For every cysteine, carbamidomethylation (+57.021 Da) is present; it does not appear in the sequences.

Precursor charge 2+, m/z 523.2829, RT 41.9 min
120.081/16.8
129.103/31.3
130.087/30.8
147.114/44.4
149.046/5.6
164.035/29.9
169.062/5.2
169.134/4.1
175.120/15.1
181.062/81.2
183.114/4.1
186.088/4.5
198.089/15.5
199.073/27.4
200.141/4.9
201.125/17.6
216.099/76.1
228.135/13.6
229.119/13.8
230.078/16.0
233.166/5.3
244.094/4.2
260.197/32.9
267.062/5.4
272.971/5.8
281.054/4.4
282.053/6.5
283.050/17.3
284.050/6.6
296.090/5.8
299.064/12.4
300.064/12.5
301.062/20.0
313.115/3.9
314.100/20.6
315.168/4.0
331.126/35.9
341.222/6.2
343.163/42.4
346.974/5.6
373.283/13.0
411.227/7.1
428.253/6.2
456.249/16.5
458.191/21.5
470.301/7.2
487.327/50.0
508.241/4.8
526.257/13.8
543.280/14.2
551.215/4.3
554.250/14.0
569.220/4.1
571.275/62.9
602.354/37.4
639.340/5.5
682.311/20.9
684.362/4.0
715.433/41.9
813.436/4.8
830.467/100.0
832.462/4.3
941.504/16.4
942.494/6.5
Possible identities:
* SQDLDNLIK 0.99
PTMs: none; Molecular formula: C44H76N12O17; Calculated mass: 1044.5451 Da; Precursor mass error: +5.8 ppm; Share of listed intensity explained: 62%; Protein: Sciellin (SCEL, O95171); Organism: Homo sapiens; Residues the ladder does not order: S1-Q2
Peak labels: y(1) 147.11, y(2) 260.20, y(3) 373.28, y(4) 487.33, y(5) 602.35, y(6) 715.43, y(7) 830.47, b(2) 216.10, b(3) 331.13, y(1)-H2O 129.10, y(1)-NH3 130.09, y(4)-NH3 470.30, y(7)-NH3 813.44, y(8)-NH3 941.50, b(2)-H2O 198.09, b(2)-NH3 199.07, b(3)-H2O 313.12, b(3)-NH3 314.10, internal-NL-CO 200.14, internal-DL-CO 201.13, internal-NL 228.14, internal-DL 229.12, internal-DN 230.08, internal-QD 244.09, internal-NLI 341.22, internal-LDN 343.16, internal-LDNL 456.25, internal-DLDN 458.19

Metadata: The sample was obtained from Homo sapiens. The fragmentation method was HCD.